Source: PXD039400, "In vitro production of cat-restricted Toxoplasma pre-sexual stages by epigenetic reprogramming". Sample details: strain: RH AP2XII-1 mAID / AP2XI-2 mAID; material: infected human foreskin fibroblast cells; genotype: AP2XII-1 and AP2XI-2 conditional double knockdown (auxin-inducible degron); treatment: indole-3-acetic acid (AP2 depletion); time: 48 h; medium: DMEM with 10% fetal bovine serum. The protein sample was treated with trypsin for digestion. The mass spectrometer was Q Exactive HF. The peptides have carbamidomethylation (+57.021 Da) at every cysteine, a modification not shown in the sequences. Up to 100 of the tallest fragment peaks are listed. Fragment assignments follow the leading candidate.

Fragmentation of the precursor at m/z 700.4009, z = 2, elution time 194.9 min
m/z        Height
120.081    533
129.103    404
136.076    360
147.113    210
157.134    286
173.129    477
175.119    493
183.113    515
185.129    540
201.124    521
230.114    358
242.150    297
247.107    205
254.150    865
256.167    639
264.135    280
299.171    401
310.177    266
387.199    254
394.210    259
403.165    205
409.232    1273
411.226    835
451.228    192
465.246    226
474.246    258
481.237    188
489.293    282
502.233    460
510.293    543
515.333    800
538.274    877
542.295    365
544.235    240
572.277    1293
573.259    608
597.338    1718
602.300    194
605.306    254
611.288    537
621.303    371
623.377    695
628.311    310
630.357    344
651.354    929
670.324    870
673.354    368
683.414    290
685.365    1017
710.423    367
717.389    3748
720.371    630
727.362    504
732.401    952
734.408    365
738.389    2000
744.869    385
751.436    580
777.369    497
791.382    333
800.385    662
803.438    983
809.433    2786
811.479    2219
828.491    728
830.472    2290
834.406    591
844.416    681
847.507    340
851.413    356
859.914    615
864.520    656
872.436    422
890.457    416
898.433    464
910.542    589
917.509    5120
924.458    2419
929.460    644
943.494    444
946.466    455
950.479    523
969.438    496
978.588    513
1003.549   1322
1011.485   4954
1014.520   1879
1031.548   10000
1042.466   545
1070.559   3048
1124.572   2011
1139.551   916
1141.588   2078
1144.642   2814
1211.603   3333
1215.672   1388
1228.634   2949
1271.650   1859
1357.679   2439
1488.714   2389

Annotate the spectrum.
175.119 (y1) | 515.333 (y5) | 630.357 (y6) | 717.389 (y7) | 830.472 (y8) | 917.509 (y9) | 1031.548 (y10) | 1144.642 (y11) | 1215.672 (y12) | 185.129 (b2) | 256.167 (b3) | 683.414 (b7) | 1014.520 (y10-NH3) | 157.134 (a2) | 242.150 (internal ALG) | 299.171 (internal ALN)

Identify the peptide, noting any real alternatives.
  LAALNSLSDALGVR (99%)
Likely interfering peptide: QYINAIKDYELQLVTYK, charge 3, m/z 701.38; its peaks: 147.113 (y1) | 310.177 (y2) | 411.226 (y3) | 510.293 (y4) | 623.377 (y5) | 751.436 (y6) | 864.520 (y7) | 1271.650 (y10)